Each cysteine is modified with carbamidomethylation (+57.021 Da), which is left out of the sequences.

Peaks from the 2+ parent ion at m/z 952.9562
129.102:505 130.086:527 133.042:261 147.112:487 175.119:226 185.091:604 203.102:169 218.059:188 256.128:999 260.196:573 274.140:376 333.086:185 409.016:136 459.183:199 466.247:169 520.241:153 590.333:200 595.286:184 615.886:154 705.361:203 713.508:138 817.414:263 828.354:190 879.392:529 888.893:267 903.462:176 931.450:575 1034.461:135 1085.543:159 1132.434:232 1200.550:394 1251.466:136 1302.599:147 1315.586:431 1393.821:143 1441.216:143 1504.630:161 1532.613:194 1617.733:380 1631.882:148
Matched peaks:
129.102 → y1-H2O
130.086 → y1-NH3
133.042 → immonium C(cam)
147.112 → y1
185.091 → b2-H2O
203.102 → b2
218.059 → GC internal
256.128 → b3-H2O
260.196 → y2
274.140 → b3
333.086 → DGC internal
590.333 → y5
705.361 → y6
817.414 → b8
903.462 → a9
931.450 → b9
1085.543 → b11
1200.550 → b12
1315.586 → b13
1504.630 → a15
1532.613 → b15
Sequences that fit: {"TTAVSSNRNPGDDGCLLK": "near certain, 99%"}
PTMs: only the fixed ones
Formula: C76H129N25O30S
Calculated mass: 1903.9058 Da
Precursor error: -4.2 ppm
Cleavages seen: 10 of 17
Measured neutral mass: 1903.898 Da

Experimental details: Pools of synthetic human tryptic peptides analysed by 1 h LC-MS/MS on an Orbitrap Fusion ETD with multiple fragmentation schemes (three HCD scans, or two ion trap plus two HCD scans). The sample: run type: standard. Fragmentation technique: HCD. Sample: chemically synthesised peptides.